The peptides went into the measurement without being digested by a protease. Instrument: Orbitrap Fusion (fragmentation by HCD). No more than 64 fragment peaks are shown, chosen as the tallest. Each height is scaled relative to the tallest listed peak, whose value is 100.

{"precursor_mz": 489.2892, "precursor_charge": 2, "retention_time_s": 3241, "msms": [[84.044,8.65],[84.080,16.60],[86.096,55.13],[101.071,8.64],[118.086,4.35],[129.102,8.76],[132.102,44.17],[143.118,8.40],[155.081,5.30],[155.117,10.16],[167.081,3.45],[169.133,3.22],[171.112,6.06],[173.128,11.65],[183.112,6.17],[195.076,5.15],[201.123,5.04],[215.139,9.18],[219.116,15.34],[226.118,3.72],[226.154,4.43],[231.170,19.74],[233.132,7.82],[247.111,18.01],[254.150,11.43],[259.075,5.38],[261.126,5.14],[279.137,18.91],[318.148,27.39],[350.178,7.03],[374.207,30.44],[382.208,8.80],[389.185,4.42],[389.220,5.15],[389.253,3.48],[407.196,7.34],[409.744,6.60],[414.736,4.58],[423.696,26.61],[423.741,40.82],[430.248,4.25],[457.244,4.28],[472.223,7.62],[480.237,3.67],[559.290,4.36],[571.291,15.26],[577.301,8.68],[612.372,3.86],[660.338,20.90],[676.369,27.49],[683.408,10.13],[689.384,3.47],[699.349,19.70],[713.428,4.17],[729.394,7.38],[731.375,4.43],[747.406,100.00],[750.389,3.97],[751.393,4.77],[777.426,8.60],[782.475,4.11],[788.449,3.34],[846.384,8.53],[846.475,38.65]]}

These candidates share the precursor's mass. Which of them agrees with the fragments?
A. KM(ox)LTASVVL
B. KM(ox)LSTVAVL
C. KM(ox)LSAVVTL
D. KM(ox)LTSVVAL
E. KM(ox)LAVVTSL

Answer: B
Matching b and y ions: 7 for A, 9 for B, 4 for C, 6 for D and 4 for E.

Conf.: secure
Fragment assignments: 132.102 = y(1), 231.170 = y(2), 389.220 = b(3), 577.301 = b(5), 676.369 = b(6), 747.406 = b(7), 374.207 = b(7)²⁺, 846.475 = b(8), 423.741 = b(8)²⁺, 559.290 = b(5)-H2O, 612.372 = b(6)-CH4SO, 683.408 = b(7)-CH4SO, 729.394 = b(7)-H2O, 782.475 = b(8)-CH4SO, 414.736 = b(8)-H2O²⁺, 143.118 = internal-VA-CO, 171.112 = internal-VA, 173.128 = internal-LS-CO, 183.112 = internal-LS-H2O, 201.123 = internal-LS, 233.132 = internal-M(ox)L-CO, 261.126 = internal-M(ox)L, 84.080 = imm K-NH3, 86.096 = imm L/I